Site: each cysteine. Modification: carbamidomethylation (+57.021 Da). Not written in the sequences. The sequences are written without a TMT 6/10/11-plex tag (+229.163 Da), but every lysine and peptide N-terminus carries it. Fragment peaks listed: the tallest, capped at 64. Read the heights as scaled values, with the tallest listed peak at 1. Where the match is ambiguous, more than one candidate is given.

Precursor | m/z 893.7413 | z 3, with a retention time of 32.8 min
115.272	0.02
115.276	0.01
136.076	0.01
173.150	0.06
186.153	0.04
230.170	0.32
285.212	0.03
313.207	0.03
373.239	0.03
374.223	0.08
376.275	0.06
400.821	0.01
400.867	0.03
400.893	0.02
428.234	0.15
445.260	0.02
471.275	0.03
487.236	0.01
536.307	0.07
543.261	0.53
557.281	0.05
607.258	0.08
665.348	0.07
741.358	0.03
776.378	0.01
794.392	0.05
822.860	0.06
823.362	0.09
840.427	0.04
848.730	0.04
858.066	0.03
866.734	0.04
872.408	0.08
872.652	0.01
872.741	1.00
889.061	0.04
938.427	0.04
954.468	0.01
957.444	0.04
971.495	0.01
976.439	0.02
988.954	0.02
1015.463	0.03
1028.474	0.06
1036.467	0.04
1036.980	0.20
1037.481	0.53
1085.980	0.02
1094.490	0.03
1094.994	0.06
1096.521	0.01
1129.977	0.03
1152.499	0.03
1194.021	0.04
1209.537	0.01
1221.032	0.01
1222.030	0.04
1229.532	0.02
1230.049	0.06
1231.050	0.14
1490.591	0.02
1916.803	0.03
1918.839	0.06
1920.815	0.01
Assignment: M[+15.9949]DDPTVNW[+31.9898]SNERYEECK
Confidence: 0.65
What each peak is:
| m/z | ion |
|---|---|
| 543.261 | b3-CH4SO |
| 230.170 | whole tag |
| 1036.980 | y14^2+ |
| 428.234 | b2-CH4SO |
| 823.362 | y10-NH3^2+ isotope |
| 872.408 | precursor-CH4SO^3+ |
| 607.258 | b3 |
| 665.348 | y3 |
| 536.307 | y2 |
| 376.275 | y1 |
| 1094.994 | y15^2+ isotope |
| 822.860 | y10-NH3^2+ |
| 1028.474 | y14-NH3^2+ |
| 557.281 | y6^2+ |
| 794.392 | y4 |
| 840.427 | b6-CH4SO |
| 1094.490 | y15^2+ |
| 741.358 | b5-CH4SO |
| 1085.980 | y15-NH3^2+ |
| 954.468 | b7-CH4SO |
| 1096.521 | y6-NH3 |
| 776.378 | y4-H2O |
| 136.076 | imm(Y) |

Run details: The sample originates from Rattus norvegicus. Peptides were produced with trypsin as the protease. Tandem mass spectra were obtained on Q Exactive by means of HCD fragmentation.